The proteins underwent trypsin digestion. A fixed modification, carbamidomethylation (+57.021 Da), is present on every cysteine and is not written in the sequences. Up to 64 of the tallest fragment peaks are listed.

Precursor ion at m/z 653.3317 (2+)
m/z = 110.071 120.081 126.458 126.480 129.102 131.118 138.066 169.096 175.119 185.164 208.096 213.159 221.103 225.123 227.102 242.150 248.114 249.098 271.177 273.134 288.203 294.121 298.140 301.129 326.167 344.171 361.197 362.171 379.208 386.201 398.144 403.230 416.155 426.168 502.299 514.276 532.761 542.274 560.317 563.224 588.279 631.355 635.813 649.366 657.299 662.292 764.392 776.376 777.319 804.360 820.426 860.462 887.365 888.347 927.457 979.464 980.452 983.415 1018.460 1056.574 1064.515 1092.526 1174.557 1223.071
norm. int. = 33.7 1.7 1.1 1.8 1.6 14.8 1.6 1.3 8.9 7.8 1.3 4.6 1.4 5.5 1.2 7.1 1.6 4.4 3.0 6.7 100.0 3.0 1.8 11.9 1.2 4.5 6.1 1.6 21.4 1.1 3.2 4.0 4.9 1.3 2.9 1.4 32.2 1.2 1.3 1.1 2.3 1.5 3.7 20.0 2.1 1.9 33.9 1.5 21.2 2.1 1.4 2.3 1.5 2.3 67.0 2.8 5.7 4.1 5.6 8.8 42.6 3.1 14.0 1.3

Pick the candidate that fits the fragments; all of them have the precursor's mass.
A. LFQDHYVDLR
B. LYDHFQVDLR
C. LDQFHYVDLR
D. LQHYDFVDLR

D; LQHYDFVDLR. Matched b and y fragment ions: 6 for A, 6 for B, 6 for C and 15 for D.

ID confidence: 0.99
Matched peaks: {"H immonium": 110.071, "F immonium": 120.081, "y1": 175.119, "b2-NH3": 225.123, "b2": 242.150, "y2-NH3": 271.177, "internal HY-CO": 273.134, "y2": 288.203, "internal HY": 301.129, "b3-H2O": 361.197, "internal DFV": 362.171, "b3": 379.208, "y3-NH3": 386.201, "y3": 403.230, "internal HYD": 416.155, "internal YDF": 426.168, "y4": 502.299, "a4": 514.276, "y8^2": 532.761, "b4": 542.274, "internal HYDF": 563.224, "y9-NH3^2": 588.279, "y5-H2O": 631.355, "y5": 649.366, "b5": 657.299, "y6": 764.392, "a6": 776.376, "b6": 804.360, "y7": 927.457, "b8": 1018.460, "y8": 1064.515, "y9-H2O": 1174.557}